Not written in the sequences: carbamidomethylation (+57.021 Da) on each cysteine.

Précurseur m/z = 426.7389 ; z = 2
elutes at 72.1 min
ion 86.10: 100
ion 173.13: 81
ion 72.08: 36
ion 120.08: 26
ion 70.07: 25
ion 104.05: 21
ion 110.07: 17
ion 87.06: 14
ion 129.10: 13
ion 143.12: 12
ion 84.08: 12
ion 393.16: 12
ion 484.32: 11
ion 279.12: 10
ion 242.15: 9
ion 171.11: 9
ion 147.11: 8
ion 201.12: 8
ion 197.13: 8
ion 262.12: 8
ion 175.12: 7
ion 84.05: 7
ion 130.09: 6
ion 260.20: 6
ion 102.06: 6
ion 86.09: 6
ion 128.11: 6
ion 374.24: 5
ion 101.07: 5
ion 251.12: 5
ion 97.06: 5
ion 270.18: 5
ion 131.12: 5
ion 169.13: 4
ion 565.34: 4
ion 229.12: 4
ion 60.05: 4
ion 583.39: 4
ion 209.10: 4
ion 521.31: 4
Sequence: SIMFNLK [0.95]
Chemical formula: C39H65N9O10S; Mass error: +6.7 ppm; Intensity explained: 63%; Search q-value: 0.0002; Precursor neutral mass: 851.463 Da
Interpreted peaks:
m/z 60.05: a1
m/z 84.08: imm(K-NH3)
m/z 86.10: imm(L/I)
m/z 87.06: imm(N)
m/z 104.05: imm(M)
m/z 120.08: imm(F)
m/z 129.10: y1-H2O
m/z 130.09: y1-NH3
m/z 147.11: y1
m/z 173.13: a2
m/z 201.12: b2
m/z 251.12: int(MF-CO)
m/z 260.20: y2
m/z 262.12: int(FN)
m/z 279.12: int(MF)
m/z 374.24: y3
m/z 393.16: int(MFN)
m/z 521.31: y4

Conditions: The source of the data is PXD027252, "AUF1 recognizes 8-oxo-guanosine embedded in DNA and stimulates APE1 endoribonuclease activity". Material from Homo sapiens was analysed. Pull-down with biotinylated dsDNA oligonucleotide baits; tryptic peptides on Acclaim PepMap RSLC C18 nano column, 125 min gradient, Q Exactive Plus data-dependent top-15 acquisition. Sample conditions: treatment: bait: dsDNA with 8-oxo-riboG. Digestion protease: trypsin. Fragment ions were generated by HCD.